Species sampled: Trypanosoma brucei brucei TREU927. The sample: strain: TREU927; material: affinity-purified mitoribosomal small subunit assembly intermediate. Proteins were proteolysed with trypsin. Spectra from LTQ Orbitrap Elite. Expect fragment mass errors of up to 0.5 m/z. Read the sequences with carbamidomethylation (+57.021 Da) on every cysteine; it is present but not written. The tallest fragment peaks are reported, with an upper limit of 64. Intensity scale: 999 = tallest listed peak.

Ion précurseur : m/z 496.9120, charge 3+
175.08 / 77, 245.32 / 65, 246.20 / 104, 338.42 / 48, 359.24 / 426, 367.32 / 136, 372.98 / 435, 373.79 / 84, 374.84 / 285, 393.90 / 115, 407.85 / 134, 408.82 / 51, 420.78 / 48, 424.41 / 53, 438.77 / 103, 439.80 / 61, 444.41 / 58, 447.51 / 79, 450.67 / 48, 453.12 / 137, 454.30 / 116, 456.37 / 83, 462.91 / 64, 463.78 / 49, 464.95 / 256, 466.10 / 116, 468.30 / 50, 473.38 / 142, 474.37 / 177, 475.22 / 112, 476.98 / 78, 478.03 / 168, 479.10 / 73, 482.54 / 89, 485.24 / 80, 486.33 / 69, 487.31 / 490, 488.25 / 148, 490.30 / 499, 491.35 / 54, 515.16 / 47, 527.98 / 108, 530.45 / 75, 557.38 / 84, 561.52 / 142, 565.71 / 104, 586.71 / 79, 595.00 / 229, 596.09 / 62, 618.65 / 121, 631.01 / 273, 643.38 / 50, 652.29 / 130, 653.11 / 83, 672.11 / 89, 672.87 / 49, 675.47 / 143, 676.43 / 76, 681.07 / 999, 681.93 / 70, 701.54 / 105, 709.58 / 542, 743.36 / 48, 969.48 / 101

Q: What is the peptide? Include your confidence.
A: {"AGGDERVENAMIAR": "99%"}

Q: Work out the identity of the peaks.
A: {"681.07": "y12++", "709.58": "y13++", "490.30": "y4", "359.24": "y3", "464.95": "b9++", "595.00": "y10++", "675.47": "y6", "561.52": "y5", "473.38": "y4-NH3 or y13+++", "407.85": "b8++", "652.29": "y11++", "393.90": "y7-H2O++", "565.71": "b11++", "246.20": "y2", "672.11": "y12-H2O++", "175.08": "y1", "676.43": "y6 isotope", "530.45": "y9++", "491.35": "y4 isotope", "643.38": "y11-H2O++", "338.42": "y6++"}

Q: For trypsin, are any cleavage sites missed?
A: No cut occurred after R6, so the count is 1.

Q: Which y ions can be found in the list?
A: y1, y2, y3, y4, y5, y6, y9, y10, y11, y12 and y13.

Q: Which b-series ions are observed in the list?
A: b8, b9 and b11.

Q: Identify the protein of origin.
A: Cytochrome C oxidase subunit IV (PMID:12467979) (trCOIV, Q4GYG7), residues 143 to 156.